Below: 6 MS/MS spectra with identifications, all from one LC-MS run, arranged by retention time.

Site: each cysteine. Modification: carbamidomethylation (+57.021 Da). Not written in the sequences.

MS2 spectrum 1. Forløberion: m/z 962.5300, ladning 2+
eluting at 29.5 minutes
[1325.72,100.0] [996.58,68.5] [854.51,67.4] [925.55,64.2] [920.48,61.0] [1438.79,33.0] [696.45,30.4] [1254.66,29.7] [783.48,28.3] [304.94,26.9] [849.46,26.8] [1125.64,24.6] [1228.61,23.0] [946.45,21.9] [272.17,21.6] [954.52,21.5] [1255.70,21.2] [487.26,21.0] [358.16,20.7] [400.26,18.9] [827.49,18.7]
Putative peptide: KLDEIAEEAAASPAKKPR, very strong, 99%
Modified residues: none; Formula: C83H142N24O28; Calculated mass: 1923.0425 Da; Precursor mass error: +1.5 ppm
Ion assignments:
[1325.72,100.0](y13) [996.58,68.5](y10) [854.51,67.4](y8) [925.55,64.2](y9) [920.48,61.0](unknown) [1438.79,33.0](y14) [696.45,30.4](y6) [1254.66,29.7](y12) [783.48,28.3](y7) [304.94,26.9](unknown) [849.46,26.8](unknown) [1125.64,24.6](y11) [1228.61,23.0](b12) [946.45,21.9](unknown) [272.17,21.6](y2) [954.52,21.5](unknown) [1255.70,21.2](unknown) [487.26,21.0](unknown) [358.16,20.7](int LDE) [400.26,18.9](y3) [827.49,18.7](unknown)

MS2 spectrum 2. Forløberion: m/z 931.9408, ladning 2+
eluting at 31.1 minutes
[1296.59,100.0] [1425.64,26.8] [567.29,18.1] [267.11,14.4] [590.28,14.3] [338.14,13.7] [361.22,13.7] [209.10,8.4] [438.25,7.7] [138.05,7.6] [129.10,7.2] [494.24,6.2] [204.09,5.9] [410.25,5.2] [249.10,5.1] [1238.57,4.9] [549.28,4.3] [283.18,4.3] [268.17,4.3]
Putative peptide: TKAHEPMYSIDNDVSR, strong, 90%
Modified residues: none; Formula: C78H123N23O28S; Calculated mass: 1861.8629 Da; Precursor mass error: +2.2 ppm
Ion assignments:
[1296.59,100.0](y11) [1425.64,26.8](y12) [567.29,18.1](b5) [267.11,14.4](int HE) [590.28,14.3](y5) [338.14,13.7](int AHE) [361.22,13.7](y3) [209.10,8.4](int AH) [438.25,7.7](b4) [138.05,7.6](unknown) [129.10,7.2](unknown) [494.24,6.2](unknown) [204.09,5.9](unknown) [410.25,5.2](unknown) [249.10,5.1](int HE-H2O) [1238.57,4.9](unknown) [549.28,4.3](b5-H2O) [283.18,4.3](b3-H2O) [268.17,4.3](unknown)

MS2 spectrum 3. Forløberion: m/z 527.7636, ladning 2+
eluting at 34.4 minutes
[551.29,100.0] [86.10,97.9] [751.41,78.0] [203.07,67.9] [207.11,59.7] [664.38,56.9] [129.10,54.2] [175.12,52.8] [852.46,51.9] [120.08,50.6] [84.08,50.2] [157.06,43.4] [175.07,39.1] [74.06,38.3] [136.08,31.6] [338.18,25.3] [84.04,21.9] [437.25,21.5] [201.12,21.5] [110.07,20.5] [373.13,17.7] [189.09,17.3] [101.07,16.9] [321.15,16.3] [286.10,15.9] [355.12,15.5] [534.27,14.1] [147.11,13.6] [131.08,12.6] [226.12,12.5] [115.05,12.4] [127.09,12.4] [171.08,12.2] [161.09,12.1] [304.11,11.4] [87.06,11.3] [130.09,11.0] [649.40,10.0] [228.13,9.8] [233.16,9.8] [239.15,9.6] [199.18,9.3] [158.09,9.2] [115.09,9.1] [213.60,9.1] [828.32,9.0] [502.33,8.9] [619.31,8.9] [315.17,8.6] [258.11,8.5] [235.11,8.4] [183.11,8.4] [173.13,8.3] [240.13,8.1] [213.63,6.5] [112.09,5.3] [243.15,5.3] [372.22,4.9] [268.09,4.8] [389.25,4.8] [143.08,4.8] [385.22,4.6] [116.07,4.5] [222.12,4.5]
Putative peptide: SDTSINVYR, very strong, 99%
Modified residues: none; Formula: C44H71N13O17; Calculated mass: 1053.5091 Da; Precursor mass error: +3.4 ppm
Ion assignments:
[551.29,100.0](y4) [86.10,97.9](immonium L/I) [751.41,78.0](y6) [203.07,67.9](b2) [207.11,59.7](unknown) [664.38,56.9](y5) [129.10,54.2](unknown) [175.12,52.8](y1) [852.46,51.9](y7) [120.08,50.6](unknown) [84.08,50.2](unknown) [157.06,43.4](unknown) [175.07,39.1](a2) [74.06,38.3](immonium T) [136.08,31.6](immonium Y) [338.18,25.3](y2) [84.04,21.9](unknown) [437.25,21.5](y3) [201.12,21.5](int SI) [110.07,20.5](unknown) [373.13,17.7](b4-H2O) [189.09,17.3](int TS) [101.07,16.9](unknown) [321.15,16.3](y2-NH3) [286.10,15.9](b3-H2O) [355.12,15.5](unknown) [534.27,14.1](y4-NH3) [147.11,13.6](unknown) [131.08,12.6](unknown) [226.12,12.5](unknown) [115.05,12.4](unknown) [127.09,12.4](unknown) [171.08,12.2](int TS-H2O) [161.09,12.1](int TS-CO) [304.11,11.4](b3) [87.06,11.3](immonium N) [130.09,11.0](unknown) [649.40,10.0](unknown) [228.13,9.8](int IN) [233.16,9.8](unknown) [239.15,9.6](unknown) [199.18,9.3](unknown) [158.09,9.2](y1-NH3) [115.09,9.1](unknown) [213.60,9.1](unknown) [828.32,9.0](unknown) [502.33,8.9](unknown) [619.31,8.9](unknown) [315.17,8.6](int SIN) [258.11,8.5](unknown) [235.11,8.4](unknown) [183.11,8.4](int SI-H2O) [173.13,8.3](int SI-CO) [240.13,8.1](unknown) [213.63,6.5](unknown) [112.09,5.3](immonium R-NH3) [243.15,5.3](unknown) [372.22,4.9](unknown) [268.09,4.8](unknown) [389.25,4.8](unknown) [143.08,4.8](unknown) [385.22,4.6](unknown) [116.07,4.5](unknown) [222.12,4.5](unknown)

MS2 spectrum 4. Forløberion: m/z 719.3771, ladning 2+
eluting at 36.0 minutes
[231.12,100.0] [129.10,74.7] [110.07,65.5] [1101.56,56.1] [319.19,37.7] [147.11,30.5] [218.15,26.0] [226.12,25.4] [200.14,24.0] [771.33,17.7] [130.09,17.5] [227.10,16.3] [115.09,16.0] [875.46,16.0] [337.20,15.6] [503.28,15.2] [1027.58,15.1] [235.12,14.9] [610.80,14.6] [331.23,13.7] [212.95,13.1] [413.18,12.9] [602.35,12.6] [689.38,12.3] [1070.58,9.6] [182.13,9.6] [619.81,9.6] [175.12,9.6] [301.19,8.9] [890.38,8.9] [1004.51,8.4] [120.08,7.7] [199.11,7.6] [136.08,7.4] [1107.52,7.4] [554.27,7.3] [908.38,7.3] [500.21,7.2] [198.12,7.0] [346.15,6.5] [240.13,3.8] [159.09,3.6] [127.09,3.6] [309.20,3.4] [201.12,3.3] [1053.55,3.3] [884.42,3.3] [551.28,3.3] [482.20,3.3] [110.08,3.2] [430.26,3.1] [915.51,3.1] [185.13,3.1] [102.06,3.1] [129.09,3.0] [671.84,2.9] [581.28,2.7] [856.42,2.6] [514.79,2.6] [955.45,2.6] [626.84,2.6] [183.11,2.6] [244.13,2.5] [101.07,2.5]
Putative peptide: AKHPEWSVGDIAK, very strong, 99%
Modified residues: none; Formula: C65H100N18O19; Calculated mass: 1436.7412 Da; Precursor mass error: -1.1 ppm
Ion assignments:
[231.12,100.0](unknown) [129.10,74.7](y1-H2O) [110.07,65.5](immonium H) [1101.56,56.1](y10) [319.19,37.7](b3-H2O) [147.11,30.5](y1) [218.15,26.0](y2) [226.12,25.4](int SVG-H2O) [200.14,24.0](b2) [771.33,17.7](unknown) [130.09,17.5](y1-NH3) [227.10,16.3](int PE) [115.09,16.0](unknown) [875.46,16.0](y8) [337.20,15.6](b3) [503.28,15.2](y5) [1027.58,15.1](unknown) [235.12,14.9](int HP) [610.80,14.6](b11^2+) [331.23,13.7](y3) [212.95,13.1](unknown) [413.18,12.9](int PEW) [602.35,12.6](y6) [689.38,12.3](y7) [1070.58,9.6](unknown) [182.13,9.6](b2-H2O) [619.81,9.6](y11^2+) [175.12,9.6](unknown) [301.19,8.9](unknown) [890.38,8.9](unknown) [1004.51,8.4](y9) [120.08,7.7](unknown) [199.11,7.6](int PE-CO) [136.08,7.4](unknown) [1107.52,7.4](b10) [554.27,7.3](b10^2+) [908.38,7.3](unknown) [500.21,7.2](int PEWS) [198.12,7.0](unknown) [346.15,6.5](unknown) [240.13,3.8](unknown) [159.09,3.6](immonium W) [127.09,3.6](unknown) [309.20,3.4](a3) [201.12,3.3](y2-NH3) [1053.55,3.3](unknown) [884.42,3.3](unknown) [551.28,3.3](y10^2+) [482.20,3.3](unknown) [110.08,3.2](unknown) [430.26,3.1](unknown) [915.51,3.1](unknown) [185.13,3.1](int IA) [102.06,3.1](immonium E) [129.09,3.0](unknown) [671.84,2.9](unknown) [581.28,2.7](unknown) [856.42,2.6](unknown) [514.79,2.6](unknown) [955.45,2.6](unknown) [626.84,2.6](unknown) [183.11,2.6](b2-NH3) [244.13,2.5](int SVG) [101.07,2.5](unknown)

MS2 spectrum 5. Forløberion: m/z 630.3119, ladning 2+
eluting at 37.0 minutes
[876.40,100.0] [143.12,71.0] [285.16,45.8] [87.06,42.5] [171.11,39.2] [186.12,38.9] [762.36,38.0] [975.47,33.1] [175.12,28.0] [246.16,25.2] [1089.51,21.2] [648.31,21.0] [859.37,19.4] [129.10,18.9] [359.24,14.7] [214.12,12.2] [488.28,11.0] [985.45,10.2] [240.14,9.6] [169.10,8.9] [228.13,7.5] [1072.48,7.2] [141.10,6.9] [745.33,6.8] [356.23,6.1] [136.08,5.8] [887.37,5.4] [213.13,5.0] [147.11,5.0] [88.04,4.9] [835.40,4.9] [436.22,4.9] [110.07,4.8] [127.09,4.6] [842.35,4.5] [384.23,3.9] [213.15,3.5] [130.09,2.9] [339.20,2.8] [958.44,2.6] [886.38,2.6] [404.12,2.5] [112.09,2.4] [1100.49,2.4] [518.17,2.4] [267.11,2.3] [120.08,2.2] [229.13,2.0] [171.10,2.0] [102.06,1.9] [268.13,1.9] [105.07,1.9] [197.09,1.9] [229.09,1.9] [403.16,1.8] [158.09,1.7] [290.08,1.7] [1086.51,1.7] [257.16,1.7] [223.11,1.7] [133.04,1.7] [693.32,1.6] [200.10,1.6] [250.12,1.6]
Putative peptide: GLNVNNCEIAR, very strong, 99%
Modified residues: only the fixed ones; Formula: C50H86N18O18S; Calculated mass: 1258.6088 Da; Precursor mass error: +0.3 ppm
Ion assignments:
[876.40,100.0](y7) [143.12,71.0](a2) [285.16,45.8](b3) [87.06,42.5](immonium N) [171.11,39.2](b2) [186.12,38.9](int NV-CO) [762.36,38.0](y6) [975.47,33.1](y8) [175.12,28.0](y1) [246.16,25.2](y2) [1089.51,21.2](y9) [648.31,21.0](y5) [859.37,19.4](y7-NH3) [129.10,18.9](unknown) [359.24,14.7](y3) [214.12,12.2](int NV) [488.28,11.0](y4) [985.45,10.2](unknown) [240.14,9.6](unknown) [169.10,8.9](unknown) [228.13,7.5](int LN) [1072.48,7.2](y9-NH3) [141.10,6.9](unknown) [745.33,6.8](y6-NH3) [356.23,6.1](a4) [136.08,5.8](unknown) [887.37,5.4](unknown) [213.13,5.0](unknown) [147.11,5.0](unknown) [88.04,4.9](unknown) [835.40,4.9](unknown) [436.22,4.9](unknown) [110.07,4.8](unknown) [127.09,4.6](unknown) [842.35,4.5](unknown) [384.23,3.9](b4) [213.15,3.5](unknown) [130.09,2.9](unknown) [339.20,2.8](unknown) [958.44,2.6](y8-NH3) [886.38,2.6](unknown) [404.12,2.5](int NCE) [112.09,2.4](immonium R-NH3) [1100.49,2.4](unknown) [518.17,2.4](int NNCE) [267.11,2.3](unknown) [120.08,2.2](unknown) [229.13,2.0](y2-NH3) [171.10,2.0](unknown) [102.06,1.9](immonium E) [268.13,1.9](b3-NH3) [105.07,1.9](unknown) [197.09,1.9](unknown) [229.09,1.9](int NN) [403.16,1.8](int CEI) [158.09,1.7](y1-NH3) [290.08,1.7](int CE) [1086.51,1.7](unknown) [257.16,1.7](a3) [223.11,1.7](unknown) [133.04,1.7](immonium C(cam)) [693.32,1.6](unknown) [200.10,1.6](unknown) [250.12,1.6](unknown)

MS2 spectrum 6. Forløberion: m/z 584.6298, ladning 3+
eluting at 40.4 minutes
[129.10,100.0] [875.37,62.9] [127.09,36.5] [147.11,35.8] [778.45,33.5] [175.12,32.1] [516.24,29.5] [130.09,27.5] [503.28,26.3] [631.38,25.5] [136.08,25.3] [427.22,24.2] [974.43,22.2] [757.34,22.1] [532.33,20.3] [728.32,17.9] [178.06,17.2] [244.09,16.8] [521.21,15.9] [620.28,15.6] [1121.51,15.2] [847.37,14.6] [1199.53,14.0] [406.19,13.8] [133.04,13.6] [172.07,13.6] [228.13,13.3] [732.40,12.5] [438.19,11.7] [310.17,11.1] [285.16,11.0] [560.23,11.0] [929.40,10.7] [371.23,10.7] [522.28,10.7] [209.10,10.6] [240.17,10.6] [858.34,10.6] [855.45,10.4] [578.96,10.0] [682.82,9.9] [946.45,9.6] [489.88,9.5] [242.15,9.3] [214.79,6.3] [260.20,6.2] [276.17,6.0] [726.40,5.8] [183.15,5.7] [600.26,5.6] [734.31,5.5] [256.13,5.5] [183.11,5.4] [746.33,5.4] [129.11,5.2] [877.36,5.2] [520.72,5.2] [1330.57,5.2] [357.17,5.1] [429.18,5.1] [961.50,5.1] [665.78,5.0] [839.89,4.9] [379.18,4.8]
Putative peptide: CQDRVSEVFKDQLK, very strong, 99%
Modified residues: only the fixed ones; Formula: C74H122N22O25S; Calculated mass: 1750.8672 Da; Precursor mass error: +0.2 ppm
Ion assignments:
[129.10,100.0](y1-H2O) [875.37,62.9](b7) [127.09,36.5](unknown) [147.11,35.8](y1) [778.45,33.5](y6) [175.12,32.1](unknown) [516.24,29.5](unknown) [130.09,27.5](y1-NH3) [503.28,26.3](y4) [631.38,25.5](y5) [136.08,25.3](unknown) [427.22,24.2](unknown) [974.43,22.2](b8) [757.34,22.1](unknown) [532.33,20.3](unknown) [728.32,17.9](b6-H2O) [178.06,17.2](unknown) [244.09,16.8](unknown) [521.21,15.9](unknown) [620.28,15.6](unknown) [1121.51,15.2](b9) [847.37,14.6](a7) [1199.53,14.0](unknown) [406.19,13.8](unknown) [133.04,13.6](a1) [172.07,13.6](unknown) [228.13,13.3](unknown) [732.40,12.5](y12^2+) [438.19,11.7](b7^2+) [310.17,11.1](unknown) [285.16,11.0](unknown) [560.23,11.0](b4) [929.40,10.7](unknown) [371.23,10.7](y3-NH3) [522.28,10.7](unknown) [209.10,10.6](unknown) [240.17,10.6](unknown) [858.34,10.6](b7-NH3) [855.45,10.4](unknown) [578.96,10.0](precursor-NH3^3+) [682.82,9.9](b11^2+) [946.45,9.6](unknown) [489.88,9.5](unknown) [242.15,9.3](unknown) [214.79,6.3](unknown) [260.20,6.2](y2) [276.17,6.0](unknown) [726.40,5.8](unknown) [183.15,5.7](unknown) [600.26,5.6](unknown) [734.31,5.5](unknown) [256.13,5.5](unknown) [183.11,5.4](unknown) [746.33,5.4](b6) [129.11,5.2](immonium R) [877.36,5.2](unknown) [520.72,5.2](unknown) [1330.57,5.2](unknown) [357.17,5.1](int DQL) [429.18,5.1](b7-H2O^2+) [961.50,5.1](unknown) [665.78,5.0](unknown) [839.89,4.9](unknown) [379.18,4.8](unknown)

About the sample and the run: The sample was obtained from Dreissena polymorpha. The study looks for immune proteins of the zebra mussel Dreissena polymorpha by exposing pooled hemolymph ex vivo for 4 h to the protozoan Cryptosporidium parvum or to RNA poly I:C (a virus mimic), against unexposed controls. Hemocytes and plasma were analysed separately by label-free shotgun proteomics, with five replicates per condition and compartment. The digestion used trypsin. Analysis was carried out on Q Exactive HF.